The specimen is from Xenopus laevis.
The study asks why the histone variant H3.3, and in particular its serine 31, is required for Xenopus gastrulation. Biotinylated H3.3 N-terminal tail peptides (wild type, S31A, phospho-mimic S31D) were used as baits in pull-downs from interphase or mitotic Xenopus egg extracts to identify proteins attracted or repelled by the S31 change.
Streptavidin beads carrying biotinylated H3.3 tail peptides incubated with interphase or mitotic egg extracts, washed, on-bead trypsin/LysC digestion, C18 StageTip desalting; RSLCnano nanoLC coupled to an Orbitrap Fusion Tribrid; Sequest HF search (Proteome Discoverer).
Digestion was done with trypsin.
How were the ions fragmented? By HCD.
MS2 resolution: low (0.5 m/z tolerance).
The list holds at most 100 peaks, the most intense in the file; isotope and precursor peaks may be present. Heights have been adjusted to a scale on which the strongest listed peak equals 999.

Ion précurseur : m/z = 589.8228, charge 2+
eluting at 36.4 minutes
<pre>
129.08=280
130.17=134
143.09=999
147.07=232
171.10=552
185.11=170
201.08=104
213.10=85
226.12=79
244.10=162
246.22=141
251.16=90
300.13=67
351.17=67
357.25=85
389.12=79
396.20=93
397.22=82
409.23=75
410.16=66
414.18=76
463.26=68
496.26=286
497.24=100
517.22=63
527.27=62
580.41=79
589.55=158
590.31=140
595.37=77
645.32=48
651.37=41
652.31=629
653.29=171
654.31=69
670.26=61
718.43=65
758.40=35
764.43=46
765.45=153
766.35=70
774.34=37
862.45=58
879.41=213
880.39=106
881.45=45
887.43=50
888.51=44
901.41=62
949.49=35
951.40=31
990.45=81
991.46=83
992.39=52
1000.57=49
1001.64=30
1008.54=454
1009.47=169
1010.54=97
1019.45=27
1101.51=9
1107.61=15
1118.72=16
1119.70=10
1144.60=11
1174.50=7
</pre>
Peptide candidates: {"AVENLGVSYVK": 0.99}
Modifications: none | Formula: C53H87N13O17 | Monoisotopic mass: 1177.6343 Da | Precursor mass error: -2.7 ppm | Explained intensity: 67% | Bond coverage: 10 of 10 | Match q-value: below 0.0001 | Neutral mass: 1177.631 Da | Order not shown by the fragments: none
Ion assignments:
129.08 y1-18
143.09 a2
147.07 y1
171.10 b2
246.22 y2
300.13 b3
396.20 b4-18
409.23 y3
414.18 b4
496.26 y4
497.24 y4 13C
527.27 b5
595.37 y5
652.31 y6
653.29 y6 13C
765.45 y7
766.35 y7 13C
862.45 y8-17
879.41 y8
880.39 y8 13C
990.45 y9-18
991.46 y9-17
992.39 y9-17 13C
1008.54 y9
1009.47 y9 13C
1107.61 y10